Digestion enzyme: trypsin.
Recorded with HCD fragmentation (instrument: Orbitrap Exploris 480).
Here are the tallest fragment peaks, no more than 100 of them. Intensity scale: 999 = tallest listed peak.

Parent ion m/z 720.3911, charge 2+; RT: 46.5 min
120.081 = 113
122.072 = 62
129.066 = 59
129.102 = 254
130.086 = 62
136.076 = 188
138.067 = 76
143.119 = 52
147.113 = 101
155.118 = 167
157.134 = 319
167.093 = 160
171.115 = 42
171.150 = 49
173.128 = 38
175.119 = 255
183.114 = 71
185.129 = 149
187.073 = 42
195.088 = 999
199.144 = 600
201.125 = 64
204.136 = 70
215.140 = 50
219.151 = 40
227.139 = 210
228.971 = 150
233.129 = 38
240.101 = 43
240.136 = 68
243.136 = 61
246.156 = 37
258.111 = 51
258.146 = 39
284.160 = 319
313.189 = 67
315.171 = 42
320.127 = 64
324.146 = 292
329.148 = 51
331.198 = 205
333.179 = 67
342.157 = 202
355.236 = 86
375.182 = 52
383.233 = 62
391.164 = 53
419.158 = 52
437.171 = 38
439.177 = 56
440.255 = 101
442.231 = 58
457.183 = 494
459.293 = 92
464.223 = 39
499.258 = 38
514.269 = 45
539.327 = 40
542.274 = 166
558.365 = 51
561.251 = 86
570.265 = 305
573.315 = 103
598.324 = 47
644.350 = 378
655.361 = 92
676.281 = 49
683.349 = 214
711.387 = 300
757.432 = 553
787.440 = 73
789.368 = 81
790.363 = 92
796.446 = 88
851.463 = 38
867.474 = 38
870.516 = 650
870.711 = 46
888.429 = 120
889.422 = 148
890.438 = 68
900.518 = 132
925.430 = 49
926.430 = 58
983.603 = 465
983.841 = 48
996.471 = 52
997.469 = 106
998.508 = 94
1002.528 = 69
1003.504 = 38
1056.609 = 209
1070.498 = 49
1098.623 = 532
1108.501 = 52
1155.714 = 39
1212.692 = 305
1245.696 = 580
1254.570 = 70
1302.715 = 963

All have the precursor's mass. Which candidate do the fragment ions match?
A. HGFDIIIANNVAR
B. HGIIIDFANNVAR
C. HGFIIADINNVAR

Answer: A, HGFDIIIANNVAR.

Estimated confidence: 0.99
Fragment annotation:
ion	m/z
imm(F)	120.081
int VA-28	143.119
int IA-28	157.134
a2	167.093
int VA	171.115
y1	175.119
int IA	185.129
b2	195.088
y2	246.156
int GFD	320.127
b3-18	324.146
b3	342.157
b4-18	439.177
b4	457.183
a5	542.274
b5	570.265
y5	573.315
y6	644.350
a6	655.361
b6	683.349
parent-18^2	711.387
y7	757.432
b8	867.474
y8	870.516
y9	983.603
y10	1098.623
y11	1245.696
y12	1302.715